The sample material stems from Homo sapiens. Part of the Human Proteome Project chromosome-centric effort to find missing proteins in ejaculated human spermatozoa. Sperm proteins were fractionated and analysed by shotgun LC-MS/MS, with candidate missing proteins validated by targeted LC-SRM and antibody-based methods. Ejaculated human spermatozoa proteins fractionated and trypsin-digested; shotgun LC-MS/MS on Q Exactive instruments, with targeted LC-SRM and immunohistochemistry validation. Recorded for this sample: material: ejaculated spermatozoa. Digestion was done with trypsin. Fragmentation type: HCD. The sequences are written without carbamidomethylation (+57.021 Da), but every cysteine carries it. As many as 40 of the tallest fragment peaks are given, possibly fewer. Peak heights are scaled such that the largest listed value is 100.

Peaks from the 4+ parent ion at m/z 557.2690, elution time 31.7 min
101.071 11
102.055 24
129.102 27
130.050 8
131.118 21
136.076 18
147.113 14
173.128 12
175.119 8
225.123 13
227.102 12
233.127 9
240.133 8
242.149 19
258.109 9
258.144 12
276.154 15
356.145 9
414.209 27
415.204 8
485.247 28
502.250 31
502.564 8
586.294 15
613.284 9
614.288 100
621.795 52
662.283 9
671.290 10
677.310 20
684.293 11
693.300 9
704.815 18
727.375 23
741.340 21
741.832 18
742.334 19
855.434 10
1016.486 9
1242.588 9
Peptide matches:
1. RQEAELQEPEEKQEPEEK | 99%
Modifications: none; Elemental formula: C92H148N26O38; Theoretical neutral mass: 2225.0448 Da; Precursor mass error: +0.9 ppm; Share of listed intensity explained: 76%; Residues the ladder does not order: R1-E3, P9-E10, E11-E14, P15-E16
Assignments: 101.071 = imm. Q, 102.055 = imm. E, 129.102 = y1-18, 147.113 = y1, 227.102 = int. EP, 242.149 = int. LQ, 258.109 = int. QE, 258.144 = y2-18, 276.154 = y2, 356.145 = int. EPE, 414.209 = b3, 485.247 = b4, 502.250 = y4, 586.294 = a5, 613.284 = y5-18, 614.288 = b5, 621.795 = y10^2, 677.310 = y11-18^2, 727.375 = b6, 741.340 = y6-18, 741.832 = y12-17^2, 742.334 = y12-17^2 isotope, 855.434 = b7, 1016.486 = y8, 1242.588 = y10